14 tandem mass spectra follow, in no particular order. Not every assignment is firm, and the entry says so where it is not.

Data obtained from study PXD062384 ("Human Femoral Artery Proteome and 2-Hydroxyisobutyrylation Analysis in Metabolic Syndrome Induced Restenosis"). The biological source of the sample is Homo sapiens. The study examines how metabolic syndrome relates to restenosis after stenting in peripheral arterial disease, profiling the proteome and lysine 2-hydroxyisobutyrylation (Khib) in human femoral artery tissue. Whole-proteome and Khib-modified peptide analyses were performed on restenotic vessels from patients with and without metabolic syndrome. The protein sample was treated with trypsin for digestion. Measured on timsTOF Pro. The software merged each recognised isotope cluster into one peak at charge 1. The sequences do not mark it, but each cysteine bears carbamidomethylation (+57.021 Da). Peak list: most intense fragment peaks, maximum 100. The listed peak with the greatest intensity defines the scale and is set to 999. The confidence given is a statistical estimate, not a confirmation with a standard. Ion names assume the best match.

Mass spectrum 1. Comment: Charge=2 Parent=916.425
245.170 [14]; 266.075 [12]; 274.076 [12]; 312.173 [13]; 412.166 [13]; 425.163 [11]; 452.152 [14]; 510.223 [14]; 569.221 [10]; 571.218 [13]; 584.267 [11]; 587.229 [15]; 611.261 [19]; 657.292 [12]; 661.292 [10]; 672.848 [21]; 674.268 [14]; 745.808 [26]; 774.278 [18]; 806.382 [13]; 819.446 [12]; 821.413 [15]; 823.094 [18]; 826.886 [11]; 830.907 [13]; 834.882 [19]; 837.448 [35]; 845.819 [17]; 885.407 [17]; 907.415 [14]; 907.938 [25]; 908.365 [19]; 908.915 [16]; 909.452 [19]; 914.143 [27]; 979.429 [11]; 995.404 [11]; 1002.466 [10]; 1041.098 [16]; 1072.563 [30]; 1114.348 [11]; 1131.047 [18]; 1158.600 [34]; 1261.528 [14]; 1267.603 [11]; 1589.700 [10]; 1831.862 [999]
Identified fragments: y8 (837.448) | y11 +SPH (1158.600) | y13(2+) +VS (672.848) | b6 (587.229) | b7 +S (674.268) | b10 +SPH (995.404) | y8-H2O (819.446) | y16-H2O(2+) (821.413) | b6-H2O (569.221) | p-H2O(2+) (907.415)
Call: GDEADVSSPHPGEPNVPK
Reliability: low
Other candidates: none
Neutral mass: 1830.835 Da

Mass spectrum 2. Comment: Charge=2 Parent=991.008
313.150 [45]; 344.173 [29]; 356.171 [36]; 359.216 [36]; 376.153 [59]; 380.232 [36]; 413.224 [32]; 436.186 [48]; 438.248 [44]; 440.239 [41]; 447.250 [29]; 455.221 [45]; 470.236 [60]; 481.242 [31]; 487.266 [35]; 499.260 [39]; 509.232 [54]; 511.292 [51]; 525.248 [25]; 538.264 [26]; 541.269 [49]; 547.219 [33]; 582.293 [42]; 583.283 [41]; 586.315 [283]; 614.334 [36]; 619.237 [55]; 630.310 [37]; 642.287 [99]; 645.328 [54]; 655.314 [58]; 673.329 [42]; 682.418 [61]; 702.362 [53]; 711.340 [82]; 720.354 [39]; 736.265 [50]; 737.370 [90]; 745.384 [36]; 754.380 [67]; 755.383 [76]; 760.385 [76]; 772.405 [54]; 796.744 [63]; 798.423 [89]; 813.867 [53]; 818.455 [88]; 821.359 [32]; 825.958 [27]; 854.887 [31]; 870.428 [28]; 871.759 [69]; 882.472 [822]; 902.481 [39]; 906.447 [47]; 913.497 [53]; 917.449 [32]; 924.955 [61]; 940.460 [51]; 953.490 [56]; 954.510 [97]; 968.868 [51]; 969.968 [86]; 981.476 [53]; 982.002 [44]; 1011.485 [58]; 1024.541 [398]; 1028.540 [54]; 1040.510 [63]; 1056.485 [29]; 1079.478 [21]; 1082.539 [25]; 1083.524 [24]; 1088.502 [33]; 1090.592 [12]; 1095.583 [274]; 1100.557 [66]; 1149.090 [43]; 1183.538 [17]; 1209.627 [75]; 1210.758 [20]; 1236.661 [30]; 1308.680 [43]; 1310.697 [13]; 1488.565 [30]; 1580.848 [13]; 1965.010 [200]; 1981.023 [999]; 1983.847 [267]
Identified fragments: y6 (586.315) | y9 +PAQ (882.472) | y10 +A (953.490) | y11 +A (1024.541) | y12 +A (1095.583) | y13 +N (1209.627) | y14 +V (1308.680) | b6 (673.329) | b7 +V (772.405) | b6-H2O (655.314) | b7-H2O (754.380) | b7-NH3 (755.383) | b9-NH3 (940.460) | b10-NH3 (1011.485) | b11-NH3 (1082.539) | p-H2O(2+) (982.002) | p (1981.023) | QPS internal (313.150) | PAQPS internal (481.242)
Call: WTNLGTVNAAAPAQPSTGPK
Reliability: high
Other candidates: none
Share of listed intensity explained: 49%
Organism: Homo sapiens
Neutral mass: 1980.001 Da

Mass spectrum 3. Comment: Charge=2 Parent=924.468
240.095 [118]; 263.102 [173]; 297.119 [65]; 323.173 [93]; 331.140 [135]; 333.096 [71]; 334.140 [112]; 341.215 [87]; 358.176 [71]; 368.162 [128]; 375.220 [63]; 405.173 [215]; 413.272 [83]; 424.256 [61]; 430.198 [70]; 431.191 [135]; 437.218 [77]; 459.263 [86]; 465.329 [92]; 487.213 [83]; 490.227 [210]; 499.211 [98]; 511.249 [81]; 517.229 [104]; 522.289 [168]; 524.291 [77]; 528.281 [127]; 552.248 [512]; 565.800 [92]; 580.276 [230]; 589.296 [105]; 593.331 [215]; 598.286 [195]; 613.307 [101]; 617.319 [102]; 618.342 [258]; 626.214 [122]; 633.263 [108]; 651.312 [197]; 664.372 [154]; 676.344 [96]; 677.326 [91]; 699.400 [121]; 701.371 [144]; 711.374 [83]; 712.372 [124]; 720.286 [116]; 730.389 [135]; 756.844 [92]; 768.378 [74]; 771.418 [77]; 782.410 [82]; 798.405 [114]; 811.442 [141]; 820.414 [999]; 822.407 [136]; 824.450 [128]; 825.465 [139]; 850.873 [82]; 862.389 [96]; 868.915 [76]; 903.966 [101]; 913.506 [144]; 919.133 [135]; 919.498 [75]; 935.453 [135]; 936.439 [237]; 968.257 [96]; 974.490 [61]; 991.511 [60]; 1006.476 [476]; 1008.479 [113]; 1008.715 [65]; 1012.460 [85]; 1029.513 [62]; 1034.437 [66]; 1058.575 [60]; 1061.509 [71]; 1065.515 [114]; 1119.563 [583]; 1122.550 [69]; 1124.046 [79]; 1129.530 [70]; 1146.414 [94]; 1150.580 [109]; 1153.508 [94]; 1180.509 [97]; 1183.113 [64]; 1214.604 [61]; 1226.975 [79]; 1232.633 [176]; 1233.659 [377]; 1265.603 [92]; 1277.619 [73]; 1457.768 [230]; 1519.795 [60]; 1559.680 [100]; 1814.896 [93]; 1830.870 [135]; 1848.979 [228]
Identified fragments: y6 (820.414) | y7 +D (935.453) | y8 +A (1006.476) | y9 +L (1119.563) | y10 +L (1232.633) | y13 +TSV (1519.795) | b4 (430.198) | b5 +S (517.229) | b9 (913.506) | y12-NH3(2+) (701.371) | b2-H2O (240.095) | b5-H2O (499.211) | b6-H2O (598.286) | b7-H2O (711.374) | b8-H2O (824.450)
Call: EQATSVLLADPCFQLR
Reliability: very high
Other candidates: none
Share of listed intensity explained: 26%
Organism: Homo sapiens
Neutral mass: 1846.921 Da

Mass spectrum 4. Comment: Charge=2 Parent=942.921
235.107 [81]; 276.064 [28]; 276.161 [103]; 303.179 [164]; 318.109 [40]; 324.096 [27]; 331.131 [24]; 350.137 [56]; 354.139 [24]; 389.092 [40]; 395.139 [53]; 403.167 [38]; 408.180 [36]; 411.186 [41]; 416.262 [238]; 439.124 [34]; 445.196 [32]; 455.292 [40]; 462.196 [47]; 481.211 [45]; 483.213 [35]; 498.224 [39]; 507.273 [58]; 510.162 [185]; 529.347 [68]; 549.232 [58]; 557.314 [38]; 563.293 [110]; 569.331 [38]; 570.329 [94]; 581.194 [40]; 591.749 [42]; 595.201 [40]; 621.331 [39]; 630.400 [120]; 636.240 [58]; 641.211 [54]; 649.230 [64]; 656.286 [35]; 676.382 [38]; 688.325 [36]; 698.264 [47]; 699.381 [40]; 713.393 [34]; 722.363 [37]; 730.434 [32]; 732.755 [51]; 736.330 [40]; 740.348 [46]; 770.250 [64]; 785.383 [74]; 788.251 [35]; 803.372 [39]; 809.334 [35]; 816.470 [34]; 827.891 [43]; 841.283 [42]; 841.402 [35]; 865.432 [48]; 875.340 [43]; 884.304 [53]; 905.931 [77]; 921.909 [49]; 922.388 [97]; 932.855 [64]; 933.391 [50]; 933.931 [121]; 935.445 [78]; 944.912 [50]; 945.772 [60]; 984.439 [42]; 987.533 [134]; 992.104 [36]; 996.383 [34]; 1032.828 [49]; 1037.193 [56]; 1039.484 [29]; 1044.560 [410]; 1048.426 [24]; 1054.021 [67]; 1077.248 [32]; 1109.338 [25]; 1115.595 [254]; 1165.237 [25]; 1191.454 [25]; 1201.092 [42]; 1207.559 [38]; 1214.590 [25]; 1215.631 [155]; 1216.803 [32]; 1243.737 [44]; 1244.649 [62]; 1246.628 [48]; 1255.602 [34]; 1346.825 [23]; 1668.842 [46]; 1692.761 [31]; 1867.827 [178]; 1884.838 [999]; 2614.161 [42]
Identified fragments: y2 +QR (303.179) | y3 +I (416.262) | y4 +I (529.347) | y5 +T (630.400) | y6 +W (816.470) | y9 +GGG (987.533) | y10 +G (1044.560) | y11 +A (1115.595) | y12 +E (1244.649) | b2 +AY (235.107) | b3 +C (395.139) | b4 +D (510.162) | b5 +M (641.211) | b6 +E (770.250) | b7 +A (841.283) | p-H2O(2+) (933.931) | p (1884.838)
Call: AYCDMEAGGGGWTIIQR
Reliability: very high
Other candidates: none
Share of listed intensity explained: 44%
Organism: Homo sapiens
Neutral mass: 1883.827 Da

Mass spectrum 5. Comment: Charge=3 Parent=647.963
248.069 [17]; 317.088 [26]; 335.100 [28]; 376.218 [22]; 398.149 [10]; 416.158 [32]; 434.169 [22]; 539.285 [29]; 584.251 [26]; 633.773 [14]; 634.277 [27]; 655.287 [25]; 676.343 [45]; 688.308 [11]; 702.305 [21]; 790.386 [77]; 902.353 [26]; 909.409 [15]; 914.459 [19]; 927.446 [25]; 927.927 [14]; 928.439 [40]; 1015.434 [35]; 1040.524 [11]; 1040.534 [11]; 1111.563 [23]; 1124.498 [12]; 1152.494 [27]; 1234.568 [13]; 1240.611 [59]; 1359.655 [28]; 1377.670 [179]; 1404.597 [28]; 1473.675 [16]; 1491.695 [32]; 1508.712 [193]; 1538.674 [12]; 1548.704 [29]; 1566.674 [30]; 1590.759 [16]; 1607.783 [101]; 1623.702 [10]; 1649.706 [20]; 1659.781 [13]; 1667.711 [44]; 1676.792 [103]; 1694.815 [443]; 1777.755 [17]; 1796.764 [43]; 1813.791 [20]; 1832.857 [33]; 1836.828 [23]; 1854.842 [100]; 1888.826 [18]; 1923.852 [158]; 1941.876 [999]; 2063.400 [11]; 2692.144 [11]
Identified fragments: y18 (1854.842) | y18(2+) (927.927) | b15 (1566.674) | b16 +G (1623.702) | y11-NH3 (1152.494) | y12-H2O(2+) (633.773) | y12-NH3(2+) (634.277) | y16-NH3 (1667.711) | y18-H2O (1836.828) | b15-H2O (1548.704) | p (1941.876)
Call: SLGDLTADDFAPSFEGGSR
Reliability: low
Other candidates: none
Neutral mass: 1940.867 Da

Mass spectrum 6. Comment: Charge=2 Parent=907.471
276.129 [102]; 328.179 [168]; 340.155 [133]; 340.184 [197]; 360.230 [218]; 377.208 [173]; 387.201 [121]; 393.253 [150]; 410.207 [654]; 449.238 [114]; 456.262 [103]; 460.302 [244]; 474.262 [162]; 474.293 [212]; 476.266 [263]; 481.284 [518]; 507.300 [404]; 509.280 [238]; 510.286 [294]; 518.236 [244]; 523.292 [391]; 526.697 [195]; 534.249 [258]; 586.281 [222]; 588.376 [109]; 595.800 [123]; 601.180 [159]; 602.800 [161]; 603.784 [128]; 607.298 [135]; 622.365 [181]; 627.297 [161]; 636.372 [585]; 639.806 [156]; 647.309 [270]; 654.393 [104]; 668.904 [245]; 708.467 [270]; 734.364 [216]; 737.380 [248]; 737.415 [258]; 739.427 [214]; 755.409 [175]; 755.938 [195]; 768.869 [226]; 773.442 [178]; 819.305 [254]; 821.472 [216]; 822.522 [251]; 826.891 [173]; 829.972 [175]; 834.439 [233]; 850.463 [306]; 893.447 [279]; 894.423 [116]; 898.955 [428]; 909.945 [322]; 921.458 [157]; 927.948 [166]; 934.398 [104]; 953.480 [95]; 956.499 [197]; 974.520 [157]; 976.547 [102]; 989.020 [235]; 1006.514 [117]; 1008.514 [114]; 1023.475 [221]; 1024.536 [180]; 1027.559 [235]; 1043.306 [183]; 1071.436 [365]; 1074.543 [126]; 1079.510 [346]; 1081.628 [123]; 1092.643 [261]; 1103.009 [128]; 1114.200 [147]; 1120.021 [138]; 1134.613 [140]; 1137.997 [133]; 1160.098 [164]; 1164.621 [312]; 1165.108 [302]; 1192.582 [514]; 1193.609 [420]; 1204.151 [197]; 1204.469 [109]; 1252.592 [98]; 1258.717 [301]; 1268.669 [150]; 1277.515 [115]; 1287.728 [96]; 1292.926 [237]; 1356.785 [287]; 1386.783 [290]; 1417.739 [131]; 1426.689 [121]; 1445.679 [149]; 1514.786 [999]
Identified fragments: y3 +TEK (377.208) | y4 +V (476.266) | y8 (893.447) | y10 +GE (1079.510) | y11 +L (1192.582) | b3 +VYF (410.207) | b4 +V (509.280) | b5 +L (622.365) | a4 (481.284) | p-NH3(2+) (898.955)
Call: VYFVLLGETMGQVTEK
Reliability: high
Other candidates: none
Share of listed intensity explained: 16%
Organism: Homo sapiens
Neutral mass: 1812.927 Da

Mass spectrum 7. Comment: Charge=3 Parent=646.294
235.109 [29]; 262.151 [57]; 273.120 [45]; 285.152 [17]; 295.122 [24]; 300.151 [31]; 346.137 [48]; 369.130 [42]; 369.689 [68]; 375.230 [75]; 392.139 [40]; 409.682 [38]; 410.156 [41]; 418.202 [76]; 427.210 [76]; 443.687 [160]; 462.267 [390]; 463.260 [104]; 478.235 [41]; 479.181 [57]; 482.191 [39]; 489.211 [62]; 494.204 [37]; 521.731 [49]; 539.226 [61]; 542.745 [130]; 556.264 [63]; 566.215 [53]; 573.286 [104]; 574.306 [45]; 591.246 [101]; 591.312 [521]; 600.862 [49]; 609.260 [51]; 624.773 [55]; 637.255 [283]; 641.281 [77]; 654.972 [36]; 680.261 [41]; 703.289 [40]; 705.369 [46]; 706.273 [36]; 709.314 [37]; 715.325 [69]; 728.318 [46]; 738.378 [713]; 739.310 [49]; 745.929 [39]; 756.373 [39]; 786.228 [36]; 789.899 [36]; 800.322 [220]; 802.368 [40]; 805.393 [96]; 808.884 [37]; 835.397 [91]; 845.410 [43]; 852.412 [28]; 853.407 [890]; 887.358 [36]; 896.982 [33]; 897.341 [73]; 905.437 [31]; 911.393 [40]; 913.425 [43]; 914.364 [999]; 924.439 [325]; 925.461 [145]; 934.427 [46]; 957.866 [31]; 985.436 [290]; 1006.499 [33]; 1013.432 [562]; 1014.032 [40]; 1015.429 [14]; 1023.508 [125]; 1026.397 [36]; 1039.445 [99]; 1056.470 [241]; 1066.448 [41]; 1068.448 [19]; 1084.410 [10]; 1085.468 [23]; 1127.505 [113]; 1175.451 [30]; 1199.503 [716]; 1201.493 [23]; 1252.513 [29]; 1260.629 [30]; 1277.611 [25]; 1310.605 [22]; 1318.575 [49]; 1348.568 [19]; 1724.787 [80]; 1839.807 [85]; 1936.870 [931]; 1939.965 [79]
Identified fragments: y3 +SLR (375.230) | y4 +S (462.267) | y6 +EF (738.378) | y6(2+) (369.689) | y7 +D (853.407) | y7(2+) (427.210) | y10 +TCS (1201.493) | y11 +F (1348.568) | b11 (1199.503) | y7-H2O (835.397) | y7-H2O(2+) (418.202) | y12-H2O(2+) (709.314) | b10-H2O (1066.448) | p (1936.870)
Call: MGLLSSFTCSDEFSSLR
Reliability: low
Other candidates: MGLLSSFTSCDEFSSLR (very low); MGLLSSFTCSDFESSLR (very low)
These differ by one swap of neighbours.
Neutral mass: 1935.860 Da

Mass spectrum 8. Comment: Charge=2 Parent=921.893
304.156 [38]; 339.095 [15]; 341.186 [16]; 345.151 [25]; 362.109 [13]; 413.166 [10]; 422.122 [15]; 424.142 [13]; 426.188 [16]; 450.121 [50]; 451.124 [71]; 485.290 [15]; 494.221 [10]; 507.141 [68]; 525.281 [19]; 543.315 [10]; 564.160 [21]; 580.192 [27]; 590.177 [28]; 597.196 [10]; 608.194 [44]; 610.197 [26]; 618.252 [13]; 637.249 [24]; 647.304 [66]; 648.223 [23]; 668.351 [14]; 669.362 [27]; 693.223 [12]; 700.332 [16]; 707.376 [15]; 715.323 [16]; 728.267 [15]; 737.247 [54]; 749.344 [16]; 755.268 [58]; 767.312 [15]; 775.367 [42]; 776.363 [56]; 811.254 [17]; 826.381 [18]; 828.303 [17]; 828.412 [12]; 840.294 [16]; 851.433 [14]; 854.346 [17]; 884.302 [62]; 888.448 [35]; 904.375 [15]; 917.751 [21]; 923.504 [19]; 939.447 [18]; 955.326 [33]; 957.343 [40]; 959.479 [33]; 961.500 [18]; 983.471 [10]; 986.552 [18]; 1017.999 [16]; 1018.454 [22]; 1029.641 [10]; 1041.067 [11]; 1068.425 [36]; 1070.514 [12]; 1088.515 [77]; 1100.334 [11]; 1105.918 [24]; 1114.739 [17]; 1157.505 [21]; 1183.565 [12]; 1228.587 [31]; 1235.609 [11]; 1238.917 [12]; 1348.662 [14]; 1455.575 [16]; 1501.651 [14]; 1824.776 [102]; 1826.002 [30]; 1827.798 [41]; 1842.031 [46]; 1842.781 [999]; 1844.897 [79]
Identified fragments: y2 +ER (304.156) | y8 (959.479) | b6 (737.247) | b7 +F (884.302) | y13-H2O(2+) (775.367) | p (1842.781)
Call: DCMWSGFSTQEPLER
Reliability: low
Other candidates: none
Neutral mass: 1841.771 Da

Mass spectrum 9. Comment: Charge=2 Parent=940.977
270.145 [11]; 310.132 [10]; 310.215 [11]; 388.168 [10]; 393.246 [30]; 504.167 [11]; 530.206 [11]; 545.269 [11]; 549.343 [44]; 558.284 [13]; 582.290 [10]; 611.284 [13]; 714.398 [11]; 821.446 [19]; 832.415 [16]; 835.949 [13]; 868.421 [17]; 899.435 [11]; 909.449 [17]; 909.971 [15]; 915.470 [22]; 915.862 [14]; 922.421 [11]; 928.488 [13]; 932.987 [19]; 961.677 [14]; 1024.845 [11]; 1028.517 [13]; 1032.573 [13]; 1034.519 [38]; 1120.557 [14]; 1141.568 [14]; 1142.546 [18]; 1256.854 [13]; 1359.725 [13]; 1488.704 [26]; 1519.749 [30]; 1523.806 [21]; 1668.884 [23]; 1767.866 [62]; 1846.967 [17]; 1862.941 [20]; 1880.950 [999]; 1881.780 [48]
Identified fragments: y3 +FVK (393.246) | y5 +GV (549.343) | y16 (1767.866) | b14 (1488.704) | p (1880.950)
Call: LPMCDKCGTGIVGVFVK
Reliability: low
Other candidates: none
Neutral mass: 1879.939 Da

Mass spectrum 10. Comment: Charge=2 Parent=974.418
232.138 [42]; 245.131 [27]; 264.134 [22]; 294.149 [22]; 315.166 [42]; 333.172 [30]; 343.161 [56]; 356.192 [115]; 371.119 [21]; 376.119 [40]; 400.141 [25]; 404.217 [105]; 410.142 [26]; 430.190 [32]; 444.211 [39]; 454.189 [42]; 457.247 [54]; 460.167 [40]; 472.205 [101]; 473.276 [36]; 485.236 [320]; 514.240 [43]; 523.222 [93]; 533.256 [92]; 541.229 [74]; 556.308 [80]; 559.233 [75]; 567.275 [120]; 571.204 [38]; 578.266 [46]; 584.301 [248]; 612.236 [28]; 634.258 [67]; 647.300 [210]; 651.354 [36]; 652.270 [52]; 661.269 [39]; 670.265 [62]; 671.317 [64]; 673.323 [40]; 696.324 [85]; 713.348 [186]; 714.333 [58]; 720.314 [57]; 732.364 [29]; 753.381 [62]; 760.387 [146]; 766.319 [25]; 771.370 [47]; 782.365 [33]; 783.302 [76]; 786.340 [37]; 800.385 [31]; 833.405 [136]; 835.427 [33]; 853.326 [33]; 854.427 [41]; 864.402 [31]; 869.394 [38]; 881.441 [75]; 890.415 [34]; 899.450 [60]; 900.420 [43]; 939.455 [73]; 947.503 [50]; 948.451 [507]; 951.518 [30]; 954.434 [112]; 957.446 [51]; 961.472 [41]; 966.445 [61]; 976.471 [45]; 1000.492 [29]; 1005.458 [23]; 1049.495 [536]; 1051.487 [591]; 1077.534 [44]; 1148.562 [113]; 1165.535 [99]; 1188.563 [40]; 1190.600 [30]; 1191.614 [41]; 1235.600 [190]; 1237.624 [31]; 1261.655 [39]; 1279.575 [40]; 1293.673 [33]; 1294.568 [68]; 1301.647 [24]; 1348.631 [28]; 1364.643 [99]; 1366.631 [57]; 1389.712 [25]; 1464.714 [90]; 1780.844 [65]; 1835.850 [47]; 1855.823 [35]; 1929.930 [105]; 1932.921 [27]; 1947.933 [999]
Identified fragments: y2 +GR (232.138) | y5 +EYF (671.317) | y6 +D (786.340) | y8 +PA (954.434) | y9 +P (1051.487) | y10 +N (1165.535) | y11 +E (1294.568) | b2 +ML (245.131) | b4 +YD (523.222) | b6 +ME (783.302)
Call: MLYDMENPPADEYFGR
Reliability: high
Other candidates: none
Share of listed intensity explained: 14%
Organism: Homo sapiens
Neutral mass: 1946.821 Da

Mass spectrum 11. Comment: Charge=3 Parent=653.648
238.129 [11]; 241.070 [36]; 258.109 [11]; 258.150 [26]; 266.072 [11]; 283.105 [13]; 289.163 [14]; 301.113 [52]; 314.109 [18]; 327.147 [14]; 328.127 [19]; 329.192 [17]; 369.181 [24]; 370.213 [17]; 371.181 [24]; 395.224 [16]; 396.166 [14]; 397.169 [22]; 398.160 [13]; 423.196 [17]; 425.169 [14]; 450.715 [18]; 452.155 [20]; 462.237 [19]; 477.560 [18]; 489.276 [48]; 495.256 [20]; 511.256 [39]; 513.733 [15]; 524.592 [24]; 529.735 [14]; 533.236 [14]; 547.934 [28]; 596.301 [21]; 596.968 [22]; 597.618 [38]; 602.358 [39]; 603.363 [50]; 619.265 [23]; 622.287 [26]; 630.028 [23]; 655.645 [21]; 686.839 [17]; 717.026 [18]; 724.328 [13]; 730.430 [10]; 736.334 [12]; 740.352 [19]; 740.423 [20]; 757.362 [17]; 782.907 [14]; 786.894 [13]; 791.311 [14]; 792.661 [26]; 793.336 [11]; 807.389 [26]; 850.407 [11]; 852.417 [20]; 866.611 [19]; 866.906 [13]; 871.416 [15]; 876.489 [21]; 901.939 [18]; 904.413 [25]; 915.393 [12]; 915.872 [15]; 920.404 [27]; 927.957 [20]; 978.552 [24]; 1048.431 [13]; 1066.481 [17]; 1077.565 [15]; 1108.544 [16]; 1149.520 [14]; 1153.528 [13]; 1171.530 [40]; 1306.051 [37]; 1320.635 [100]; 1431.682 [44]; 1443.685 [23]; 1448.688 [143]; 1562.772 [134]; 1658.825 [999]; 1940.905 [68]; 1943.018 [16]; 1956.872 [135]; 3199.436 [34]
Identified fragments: y3 +GGR (289.163) | y5 +IS (489.276) | y6 +I (602.358) | y7(2+) +H (370.213) | y8 +H (876.489) | y11(2+) +DEA (596.301) | y12 +E (1320.635) | y13 +Q (1448.688) | y15 +PL (1658.825) | b3 +DGQ (301.113) | b4 +P (398.160) | b5 +L (511.256) | y13-NH3 (1431.682) | b3-H2O (283.105) | b6-NH3 (622.287) | QE internal (258.109)
Call: DGQPLQEDEAHHIISGGR
Reliability: very high
Other candidates: none
Share of listed intensity explained: 49%
Organism: Homo sapiens
Neutral mass: 1957.922 Da

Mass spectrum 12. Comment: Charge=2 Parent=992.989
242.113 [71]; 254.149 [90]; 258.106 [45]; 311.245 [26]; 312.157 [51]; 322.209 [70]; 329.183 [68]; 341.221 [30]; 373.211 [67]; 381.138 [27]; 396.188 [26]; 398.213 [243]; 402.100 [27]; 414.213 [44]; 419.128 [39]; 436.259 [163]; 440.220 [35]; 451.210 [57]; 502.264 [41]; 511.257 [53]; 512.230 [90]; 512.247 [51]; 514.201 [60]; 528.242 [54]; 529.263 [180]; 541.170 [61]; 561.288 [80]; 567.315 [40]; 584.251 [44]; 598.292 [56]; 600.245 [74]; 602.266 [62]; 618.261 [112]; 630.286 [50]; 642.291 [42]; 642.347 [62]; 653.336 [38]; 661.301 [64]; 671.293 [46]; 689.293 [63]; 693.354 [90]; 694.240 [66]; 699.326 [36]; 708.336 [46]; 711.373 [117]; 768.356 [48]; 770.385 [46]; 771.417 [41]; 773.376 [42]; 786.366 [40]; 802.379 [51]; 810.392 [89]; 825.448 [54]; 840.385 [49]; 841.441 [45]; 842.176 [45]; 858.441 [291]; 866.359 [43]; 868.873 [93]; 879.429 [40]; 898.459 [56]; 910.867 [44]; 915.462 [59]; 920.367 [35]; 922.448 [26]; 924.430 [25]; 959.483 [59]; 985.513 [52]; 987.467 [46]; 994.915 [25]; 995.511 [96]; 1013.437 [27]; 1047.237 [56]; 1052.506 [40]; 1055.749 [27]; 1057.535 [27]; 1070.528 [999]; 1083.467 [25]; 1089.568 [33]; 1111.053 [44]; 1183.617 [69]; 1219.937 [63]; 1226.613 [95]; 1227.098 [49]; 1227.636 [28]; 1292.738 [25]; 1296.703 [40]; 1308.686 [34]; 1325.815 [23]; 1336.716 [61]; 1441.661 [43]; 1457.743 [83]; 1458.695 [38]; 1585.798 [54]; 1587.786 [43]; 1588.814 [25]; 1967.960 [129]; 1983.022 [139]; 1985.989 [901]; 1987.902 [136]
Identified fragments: y3 +HNK (398.213) | y4 +Y (561.288) | y6 +PL (771.417) | y7 +S (858.441) | y9 +PD (1070.528) | y10 +L (1183.617) | y11 +I (1296.703) | b5 (529.263) | b6 +C (689.293) | b7 +I (802.379) | b8 +L (915.462) | b14 (1587.786) | y9-H2O (1052.506) | b3-H2O (254.149) | b5-H2O (511.257) | b5-NH3 (512.230) | b6-H2O (671.293) | a6 (661.301) | SIQ internal (329.183) | LYH internal (414.213)
Call: ASIQECILPDSPLYHNK
Reliability: very high
Other candidates: none
Share of listed intensity explained: 34%
Organism: Homo sapiens
Neutral mass: 1983.963 Da

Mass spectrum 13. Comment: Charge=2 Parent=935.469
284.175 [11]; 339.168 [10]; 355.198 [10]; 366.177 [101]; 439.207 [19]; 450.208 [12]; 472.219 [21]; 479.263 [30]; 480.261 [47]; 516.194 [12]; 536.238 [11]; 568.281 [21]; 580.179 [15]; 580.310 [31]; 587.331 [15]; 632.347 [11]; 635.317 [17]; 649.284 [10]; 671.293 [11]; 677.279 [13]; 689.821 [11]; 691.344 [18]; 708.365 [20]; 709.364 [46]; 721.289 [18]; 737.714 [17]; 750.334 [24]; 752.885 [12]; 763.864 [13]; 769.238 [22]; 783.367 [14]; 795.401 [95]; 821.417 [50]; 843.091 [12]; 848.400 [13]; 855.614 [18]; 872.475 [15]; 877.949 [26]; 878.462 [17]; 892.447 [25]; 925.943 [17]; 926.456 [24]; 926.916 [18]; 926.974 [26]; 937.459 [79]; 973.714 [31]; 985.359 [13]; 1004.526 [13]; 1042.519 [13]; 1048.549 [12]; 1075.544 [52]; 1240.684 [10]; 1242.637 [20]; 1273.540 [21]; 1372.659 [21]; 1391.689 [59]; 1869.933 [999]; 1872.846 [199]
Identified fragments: y12(2+) (752.885) | b3 +HLD (366.177) | b4 +L (479.263) | b6 +DP (691.344) | p-H2O(2+) (926.456) | p (1869.933)
Call: HLDLDPLDHRNFYSK
Reliability: low
Other candidates: none
Neutral mass: 1868.923 Da

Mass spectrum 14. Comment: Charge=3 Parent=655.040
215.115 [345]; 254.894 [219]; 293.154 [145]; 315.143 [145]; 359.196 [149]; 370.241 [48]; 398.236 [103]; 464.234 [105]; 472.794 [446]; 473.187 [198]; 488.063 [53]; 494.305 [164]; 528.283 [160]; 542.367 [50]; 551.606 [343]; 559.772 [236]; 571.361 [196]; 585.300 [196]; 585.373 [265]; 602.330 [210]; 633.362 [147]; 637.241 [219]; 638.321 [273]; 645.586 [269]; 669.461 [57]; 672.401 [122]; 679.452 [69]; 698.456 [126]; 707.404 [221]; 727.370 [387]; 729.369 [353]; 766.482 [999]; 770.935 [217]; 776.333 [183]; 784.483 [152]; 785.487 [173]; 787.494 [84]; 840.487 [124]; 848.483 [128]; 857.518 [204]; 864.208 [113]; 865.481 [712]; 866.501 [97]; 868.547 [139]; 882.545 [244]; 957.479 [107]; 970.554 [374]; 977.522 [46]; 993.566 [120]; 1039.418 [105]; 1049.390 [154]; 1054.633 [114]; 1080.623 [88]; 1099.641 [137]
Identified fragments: y6 (707.404) | y8 +GT (865.481) | b3 +KQI (370.241) | b7 (784.483) | b8 +W (970.554) | b14(2+) (770.935) | y2-NH3 (293.154) | y5-NH3 (633.362) | b6-H2O (679.452) | b7-H2O (766.482) | b9-H2O (1080.623) | GQVI internal (398.236)
Call: KQILTLSWQGTGQVIYK
Reliability: high
Other candidates: none
Share of listed intensity explained: 30%
Organism: Homo sapiens
Neutral mass: 1962.098 Da